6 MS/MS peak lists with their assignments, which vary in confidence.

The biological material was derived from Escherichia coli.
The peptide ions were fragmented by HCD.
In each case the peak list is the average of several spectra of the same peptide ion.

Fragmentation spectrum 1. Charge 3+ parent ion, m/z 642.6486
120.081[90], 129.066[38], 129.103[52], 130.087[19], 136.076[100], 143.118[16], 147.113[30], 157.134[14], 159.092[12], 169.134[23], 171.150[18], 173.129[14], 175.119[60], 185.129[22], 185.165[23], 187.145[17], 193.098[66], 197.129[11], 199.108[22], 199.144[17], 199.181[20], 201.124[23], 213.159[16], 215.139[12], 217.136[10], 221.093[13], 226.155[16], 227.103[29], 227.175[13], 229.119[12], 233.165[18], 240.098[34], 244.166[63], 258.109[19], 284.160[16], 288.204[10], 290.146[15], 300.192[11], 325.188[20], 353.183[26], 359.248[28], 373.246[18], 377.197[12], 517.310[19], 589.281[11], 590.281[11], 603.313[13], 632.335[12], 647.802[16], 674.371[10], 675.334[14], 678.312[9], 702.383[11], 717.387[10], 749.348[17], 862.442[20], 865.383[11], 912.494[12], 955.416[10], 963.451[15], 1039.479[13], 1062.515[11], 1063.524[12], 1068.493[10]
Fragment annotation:
mz,ion
175.119,y1
290.146,y2
517.310,y4
632.335,y5
258.109,b2
240.098,b2-H2O
353.183,b3-H2O
120.081,F immonium
136.076,Y immonium
Likeliest peptide: EQIIFPEID[+45.9877]YDKVDR (90%)
Modifications: methylthio (MMTS) blocking on D9 | Protein match: Large ribosomal subunit protein uL5 (rplE, P62399) | Protein positions: 134-148 | Residues whose order the peaks leave open: E1-Q2, I3-Y10, K12-V13

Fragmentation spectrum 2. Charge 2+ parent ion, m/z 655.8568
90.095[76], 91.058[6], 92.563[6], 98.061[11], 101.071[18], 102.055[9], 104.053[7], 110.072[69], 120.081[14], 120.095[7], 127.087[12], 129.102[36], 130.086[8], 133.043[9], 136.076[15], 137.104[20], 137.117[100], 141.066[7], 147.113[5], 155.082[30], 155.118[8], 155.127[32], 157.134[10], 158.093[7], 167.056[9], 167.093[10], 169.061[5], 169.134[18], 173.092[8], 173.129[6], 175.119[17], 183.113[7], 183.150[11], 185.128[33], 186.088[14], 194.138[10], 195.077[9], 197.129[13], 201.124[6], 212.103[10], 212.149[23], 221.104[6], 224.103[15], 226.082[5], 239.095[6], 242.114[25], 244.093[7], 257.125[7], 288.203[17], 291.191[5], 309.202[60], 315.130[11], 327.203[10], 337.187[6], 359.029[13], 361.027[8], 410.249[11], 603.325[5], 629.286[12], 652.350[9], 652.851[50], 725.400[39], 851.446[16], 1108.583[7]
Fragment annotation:
mz,ion
197.129,b2
201.124,y2-NH3
169.134,a2
101.071,Q immonium
Likeliest peptide: VPGSIGQ[+14.0157]NQTPGK[+14.0157] (60%)

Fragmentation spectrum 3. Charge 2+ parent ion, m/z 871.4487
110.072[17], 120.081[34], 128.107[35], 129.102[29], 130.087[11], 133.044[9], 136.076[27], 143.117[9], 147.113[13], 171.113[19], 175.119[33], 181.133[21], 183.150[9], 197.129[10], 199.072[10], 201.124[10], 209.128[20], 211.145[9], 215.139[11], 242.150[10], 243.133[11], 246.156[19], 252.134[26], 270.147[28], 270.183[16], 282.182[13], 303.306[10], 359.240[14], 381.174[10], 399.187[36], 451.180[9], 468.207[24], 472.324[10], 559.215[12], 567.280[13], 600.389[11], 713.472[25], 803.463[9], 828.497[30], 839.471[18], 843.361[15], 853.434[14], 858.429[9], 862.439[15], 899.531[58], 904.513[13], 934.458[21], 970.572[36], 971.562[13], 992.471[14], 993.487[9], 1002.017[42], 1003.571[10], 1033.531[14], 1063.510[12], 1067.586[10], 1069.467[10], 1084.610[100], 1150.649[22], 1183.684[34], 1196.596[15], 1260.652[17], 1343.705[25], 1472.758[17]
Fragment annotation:
mz,ion
175.119,y1
246.156,y2
359.240,y3
472.324,y4
600.389,y5
713.472,y6
828.497,y7
899.531,y8
970.572,y9
1084.610,y10
1183.684,y11
1343.705,y12
1472.758,y13
270.147,b2
399.187,b3
559.215,b4
843.361,b7
1067.586,y10-NH3
252.134,b2-H2O
381.174,b3-H2O
128.107,a1
242.150,a2
862.439,p-H2O++
133.044,C(cam) immonium
971.562,y9 iso1
Likeliest peptide: [+42.0106]-INEC[+57.0215]VNAADLQLLAR (99%)
Modifications: acetylation on the N-terminus and carbamidomethylation on C4 | Protein match: Succinyl-diaminopimelate desuccinylase (dapE, P0AED7) | Protein positions: 350-364 | Residues whose order the peaks leave open: I1-N2

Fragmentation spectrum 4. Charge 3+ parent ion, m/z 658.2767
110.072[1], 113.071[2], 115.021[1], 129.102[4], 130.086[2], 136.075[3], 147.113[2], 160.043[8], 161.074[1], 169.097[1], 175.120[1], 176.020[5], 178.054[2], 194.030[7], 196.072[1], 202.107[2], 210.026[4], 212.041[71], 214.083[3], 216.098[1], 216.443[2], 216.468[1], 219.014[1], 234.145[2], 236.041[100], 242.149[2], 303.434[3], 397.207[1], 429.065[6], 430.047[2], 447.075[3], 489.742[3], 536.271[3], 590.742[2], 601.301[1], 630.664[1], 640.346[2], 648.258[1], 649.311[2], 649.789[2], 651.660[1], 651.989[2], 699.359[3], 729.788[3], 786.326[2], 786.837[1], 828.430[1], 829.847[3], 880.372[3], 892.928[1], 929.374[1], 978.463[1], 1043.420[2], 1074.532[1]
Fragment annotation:
mz,ion
147.113,y1
234.145,y2
397.207,y3
929.374,y8
1043.420,y9
590.742,y10++
648.258,y11++
729.788,y12++
786.326,y13++
829.847,y14++
880.372,y15++
214.083,b2
129.102,y1-H2O
130.086,y1-NH3
196.072,b2-H2O
110.072,H immonium
136.075,Y immonium
786.837,y13++ iso1
Likeliest peptide: [+42.0106]-GNTSLYDHNDNTSDYSK (90%)
Modifications: acetylation on the N-terminus | Residues whose order the peaks leave open: G1-N2, D10-D14

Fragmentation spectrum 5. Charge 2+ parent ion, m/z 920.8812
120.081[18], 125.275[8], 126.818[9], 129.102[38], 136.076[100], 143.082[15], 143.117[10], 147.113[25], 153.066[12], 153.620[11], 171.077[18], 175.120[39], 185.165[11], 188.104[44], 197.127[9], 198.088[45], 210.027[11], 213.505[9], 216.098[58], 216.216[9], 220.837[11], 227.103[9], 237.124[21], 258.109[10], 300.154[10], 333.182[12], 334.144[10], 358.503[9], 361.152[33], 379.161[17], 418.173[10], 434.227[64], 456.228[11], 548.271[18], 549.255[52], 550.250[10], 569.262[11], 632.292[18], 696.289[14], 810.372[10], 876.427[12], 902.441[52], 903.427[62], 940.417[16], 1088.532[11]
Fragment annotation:
mz,ion
147.113,y1
333.182,y3
434.227,y4
549.255,y5
696.289,y6
940.417,y8
216.098,b2
379.161,b3
129.102,y1-H2O
632.292,y6-CH4SO
876.427,y8-CH4SO
198.088,b2-H2O
361.152,b3-H2O
418.173,b4-H2O
188.104,a2
120.081,F immonium
136.076,Y immonium
550.250,y5 iso1
Likeliest peptide: NTYGTGC[+57.0215]FMLM[+15.9949]N[+0.9840]TGEK (90%) / NTYGTGC[+57.0215]FM[+15.9949]LMN[+0.9840]TGEK (5%)
The peaks do not settle the modification site.
Modifications: carbamidomethylation on C7, oxidation on M11 and deamidation on N12 | Protein match: Glycerol kinase (glpK, P0A6F3) | Protein positions: 264-279 | Residues whose order the peaks leave open: N1-T2, G4-F8, M9-L10, G14-E15

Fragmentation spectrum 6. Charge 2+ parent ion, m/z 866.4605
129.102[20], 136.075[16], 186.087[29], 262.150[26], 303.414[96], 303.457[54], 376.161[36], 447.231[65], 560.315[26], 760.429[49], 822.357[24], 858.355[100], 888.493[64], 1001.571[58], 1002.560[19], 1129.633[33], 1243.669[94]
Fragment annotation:
mz,ion
262.150,y2
447.231,y4
560.315,y5
760.429,y7
888.493,y8
1001.571,y9
1129.633,y10
1243.669,y11
186.087,b2
376.161,b3
1002.560,y9 iso1
Likeliest peptide: ANW[+3.9949]LNQLQSLLGQSR (99%)
Modifications: oxidation to kynurenine on W3 | Residues whose order the peaks leave open: A1-N2, S9-L10, G12-Q13, S14-R15